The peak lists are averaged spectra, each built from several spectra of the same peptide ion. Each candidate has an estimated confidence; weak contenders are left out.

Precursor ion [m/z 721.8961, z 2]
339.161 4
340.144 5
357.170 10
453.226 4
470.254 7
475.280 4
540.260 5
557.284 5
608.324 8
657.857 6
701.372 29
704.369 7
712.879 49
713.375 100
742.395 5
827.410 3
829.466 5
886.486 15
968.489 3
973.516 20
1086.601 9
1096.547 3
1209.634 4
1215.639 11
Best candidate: QVELSGKPEQISK, almost certain, 99%
Molecular formula: C62H107N17O22
Bond coverage: 10 of 12
Order taken from the database: P8-E9, S12-K13
Matched peaks:
339.161 → b3-H2O
340.144 → b3-NH3
357.170 → b3
453.226 → b4-NH3
470.254 → b4
475.280 → y4
540.260 → b5-NH3
557.284 → b5
608.324 → y11^2
657.857 → y12^2
701.372 → y6
712.879 → parent-H2O^2
713.375 → parent-NH3^2
742.395 → b7
829.466 → y7
886.486 → y8
968.489 → b9
973.516 → y9
1086.601 → y10
1096.547 → b10
1209.634 → b11
1215.639 → y11

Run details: Taxonomy: Zea mays. MS/MS fragmentation: CID.